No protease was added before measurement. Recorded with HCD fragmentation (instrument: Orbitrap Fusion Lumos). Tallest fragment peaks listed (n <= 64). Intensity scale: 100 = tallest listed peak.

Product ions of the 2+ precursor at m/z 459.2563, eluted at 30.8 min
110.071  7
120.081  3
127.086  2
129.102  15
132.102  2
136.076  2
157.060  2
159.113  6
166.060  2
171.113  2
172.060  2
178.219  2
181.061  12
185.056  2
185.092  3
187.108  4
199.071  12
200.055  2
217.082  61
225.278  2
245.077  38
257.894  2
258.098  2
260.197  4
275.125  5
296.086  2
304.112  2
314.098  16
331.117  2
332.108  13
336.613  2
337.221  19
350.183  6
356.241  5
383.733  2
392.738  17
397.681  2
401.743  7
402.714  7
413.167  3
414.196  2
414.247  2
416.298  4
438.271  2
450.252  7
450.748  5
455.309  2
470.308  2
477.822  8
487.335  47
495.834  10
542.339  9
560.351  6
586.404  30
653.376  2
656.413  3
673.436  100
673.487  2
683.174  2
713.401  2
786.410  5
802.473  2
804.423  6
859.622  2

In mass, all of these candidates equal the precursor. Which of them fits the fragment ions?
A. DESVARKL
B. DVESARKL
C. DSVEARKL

Pick A, DESVARKL. Totals of matched b and y ions: 12 for A, 7 for B and 7 for C.

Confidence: 99%
Ions assigned:
y1: 132.102
internal-SV-CO: 159.113
internal-VA: 171.113
internal-SV: 187.108
a2: 217.082
b2: 245.077
y2: 260.197
a3: 304.112
b3-H2O: 314.098
b3: 332.108
y6 2+: 337.221
internal-ARK: 356.241
y7-H2O 2+: 392.738
y7 2+: 401.743
b4-H2O: 413.167
internal-SVAR: 414.247
y3: 416.298
precursor-H2O 2+: 450.252
internal-VARK: 455.309
y4-NH3: 470.308
y4: 487.335
y5: 586.404
y6-NH3: 656.413
y6: 673.436
b7: 786.410
y7: 802.473